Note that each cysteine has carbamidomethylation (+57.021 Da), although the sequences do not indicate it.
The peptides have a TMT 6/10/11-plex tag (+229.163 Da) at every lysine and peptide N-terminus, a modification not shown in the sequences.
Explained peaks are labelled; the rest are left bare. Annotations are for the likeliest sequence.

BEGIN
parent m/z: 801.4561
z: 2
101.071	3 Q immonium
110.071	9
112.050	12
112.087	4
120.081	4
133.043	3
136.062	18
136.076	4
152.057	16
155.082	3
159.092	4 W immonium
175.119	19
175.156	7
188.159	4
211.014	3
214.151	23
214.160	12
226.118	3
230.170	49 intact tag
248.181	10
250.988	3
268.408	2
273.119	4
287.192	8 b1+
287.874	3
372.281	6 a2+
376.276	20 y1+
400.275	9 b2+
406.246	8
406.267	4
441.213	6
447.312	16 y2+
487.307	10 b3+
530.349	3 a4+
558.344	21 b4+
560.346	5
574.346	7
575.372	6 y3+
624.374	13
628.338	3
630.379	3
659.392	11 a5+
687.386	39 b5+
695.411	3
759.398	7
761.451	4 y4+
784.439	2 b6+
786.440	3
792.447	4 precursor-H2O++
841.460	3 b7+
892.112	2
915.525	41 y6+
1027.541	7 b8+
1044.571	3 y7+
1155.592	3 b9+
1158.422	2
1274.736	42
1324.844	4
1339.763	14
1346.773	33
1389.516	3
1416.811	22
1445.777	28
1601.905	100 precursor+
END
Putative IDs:
* GLSAEPGWQAK | 99%
PTMs: only the fixed ones
Elemental formula: C67[13C]8H118N16[15N]2O20
Calculated mass: 1600.8979 Da
Matched intensity: 50%
Cleavages seen: 10 of 10
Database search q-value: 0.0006
Protein match: Chromogranin-A (CHGA, P10645)
Precursor neutral mass: 1600.898 Da
Stretches of unproven order: none

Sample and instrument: Species: Homo sapiens. Sample details: material: esophageal biopsy; multiplexed: Barrett's esophagus, paired adjacent normal and non-Barrett's control biopsies. Protein cleavage by trypsin. Measured on Q Exactive HF-X. Processing: isotope clusters collapsed and converted to charge 1; other peaks left as measured.